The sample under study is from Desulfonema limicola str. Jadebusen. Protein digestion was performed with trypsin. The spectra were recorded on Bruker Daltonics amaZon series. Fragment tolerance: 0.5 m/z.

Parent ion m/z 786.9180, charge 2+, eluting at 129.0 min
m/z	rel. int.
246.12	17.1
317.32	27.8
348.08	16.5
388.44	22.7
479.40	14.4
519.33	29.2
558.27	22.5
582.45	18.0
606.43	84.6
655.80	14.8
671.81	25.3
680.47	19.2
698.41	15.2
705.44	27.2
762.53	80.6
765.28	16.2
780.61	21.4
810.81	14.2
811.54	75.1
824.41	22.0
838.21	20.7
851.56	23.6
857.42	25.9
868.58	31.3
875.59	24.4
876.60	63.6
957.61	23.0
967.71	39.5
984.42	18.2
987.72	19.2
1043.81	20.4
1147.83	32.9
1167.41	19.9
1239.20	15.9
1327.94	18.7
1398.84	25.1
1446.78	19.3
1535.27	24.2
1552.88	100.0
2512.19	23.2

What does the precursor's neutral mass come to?
1571.821 Da [(m/z − 1.00728) × 2].

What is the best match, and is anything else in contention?
SALGANAILGVSMAAAR (confidence 99%)

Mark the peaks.
246.12: y2
317.32: y3
388.44: y4
519.33: y5
606.43: y6
680.47: b8-H2O
698.41: b8
705.44: y7
762.53: y8
811.54: b9
851.56: b10-NH3
868.58: b10
875.59: y9
967.71: b11
1327.94: b15
1398.84: b16

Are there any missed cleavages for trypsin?
It has none.

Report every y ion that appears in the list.
y2, y3, y4, y5, y6, y7, y8 and y9.

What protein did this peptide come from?
Enolase (eno, A0A975BAD1), residues 104 to 120.